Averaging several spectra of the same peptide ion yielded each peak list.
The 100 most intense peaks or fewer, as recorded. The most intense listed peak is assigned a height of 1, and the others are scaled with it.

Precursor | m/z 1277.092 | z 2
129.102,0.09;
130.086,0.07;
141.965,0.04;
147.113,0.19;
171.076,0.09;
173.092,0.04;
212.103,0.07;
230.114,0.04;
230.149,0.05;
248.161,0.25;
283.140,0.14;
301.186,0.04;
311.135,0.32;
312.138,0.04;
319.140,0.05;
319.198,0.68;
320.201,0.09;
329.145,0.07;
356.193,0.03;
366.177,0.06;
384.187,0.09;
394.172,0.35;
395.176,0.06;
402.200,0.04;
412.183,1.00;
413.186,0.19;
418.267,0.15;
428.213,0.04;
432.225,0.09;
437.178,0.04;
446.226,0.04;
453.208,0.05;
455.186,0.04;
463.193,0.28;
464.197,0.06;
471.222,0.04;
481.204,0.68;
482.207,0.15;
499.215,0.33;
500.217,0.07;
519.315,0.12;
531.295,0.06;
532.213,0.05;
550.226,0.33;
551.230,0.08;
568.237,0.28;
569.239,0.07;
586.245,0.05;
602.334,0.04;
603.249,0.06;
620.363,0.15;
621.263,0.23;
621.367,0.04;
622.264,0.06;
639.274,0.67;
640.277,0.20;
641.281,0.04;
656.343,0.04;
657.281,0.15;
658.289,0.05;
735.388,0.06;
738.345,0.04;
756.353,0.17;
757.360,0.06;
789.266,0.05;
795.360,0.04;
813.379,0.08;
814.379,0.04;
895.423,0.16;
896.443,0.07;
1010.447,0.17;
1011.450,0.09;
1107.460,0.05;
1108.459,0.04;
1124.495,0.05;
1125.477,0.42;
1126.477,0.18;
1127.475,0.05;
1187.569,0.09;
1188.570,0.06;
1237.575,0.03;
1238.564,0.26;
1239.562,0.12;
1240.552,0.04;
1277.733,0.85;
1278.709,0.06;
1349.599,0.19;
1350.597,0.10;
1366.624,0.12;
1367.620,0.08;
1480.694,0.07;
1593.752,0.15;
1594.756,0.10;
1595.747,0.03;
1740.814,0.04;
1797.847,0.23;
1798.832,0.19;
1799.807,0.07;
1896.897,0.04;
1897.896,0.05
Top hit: Q(pyro)AGATSSAVGFNIQLN(deam)DC(cam)DTTVATK (prob. 99%)
Mods: cyclisation to pyroglutamate on Q1, deamidation on N16 and carbamidomethylation on C18; Order not fixed by the main ion series: Q1-A4, N12-I13
Ions assigned:
m/z 129.10: y1-18
m/z 130.09: y1-17
m/z 147.11: y1
m/z 173.09: internal AT
m/z 212.10: a3
m/z 230.11: internal GAT
m/z 230.15: y2-18
m/z 248.16: y2
m/z 283.14: a4
m/z 301.19: y3-18
m/z 311.14: b4
m/z 312.14: b4 isotope
m/z 319.14: internal GFN
m/z 319.20: y3
m/z 320.20: y3 isotope
m/z 356.19: internal NIQ
m/z 384.19: a5
m/z 394.17: b5-18
m/z 395.18: b5-18 isotope
m/z 412.18: b5
m/z 413.19: b5 isotope
m/z 418.27: y4
m/z 432.23: internal GFNI
m/z 471.22: a6
m/z 481.20: b6-18
m/z 482.21: b6-18 isotope
m/z 499.22: b6
m/z 500.22: b6 isotope
m/z 519.32: y5
m/z 568.24: b7-18
m/z 569.24: b7-18 isotope
m/z 586.25: b7
m/z 620.36: y6
m/z 621.37: y6 isotope
m/z 639.27: b8-18
m/z 640.28: b8-18 isotope
m/z 641.28: b8-18 2nd isotope
m/z 657.28: b8
m/z 658.29: b8 isotope
m/z 735.39: y7
m/z 738.35: b9-18
m/z 756.35: b9
m/z 757.36: b9 isotope
m/z 795.36: b10-18
m/z 813.38: b10
m/z 814.38: b10 isotope
m/z 895.42: y8
m/z 1010.45: y9
m/z 1011.45: y9 isotope
m/z 1107.46: y10-18
m/z 1108.46: y10-18 isotope
m/z 1125.48: y10
m/z 1126.48: y10 isotope
m/z 1127.48: y10 2nd isotope
m/z 1187.57: b13
m/z 1188.57: b13 isotope
m/z 1238.56: y11
m/z 1239.56: y11 isotope
m/z 1240.55: y11 2nd isotope
m/z 1349.60: y12-17
m/z 1350.60: y12-17 isotope
m/z 1366.62: y12
m/z 1367.62: y12 isotope
m/z 1593.75: y14
m/z 1594.76: y14 isotope
m/z 1595.75: y14 2nd isotope
m/z 1740.81: y15
m/z 1797.85: y16
m/z 1798.83: y16 isotope
m/z 1799.81: y16 2nd isotope
m/z 1896.90: y17
m/z 1897.90: y17 isotope

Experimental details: The biological source of the sample is Escherichia coli. Ion dissociation was performed by HCD.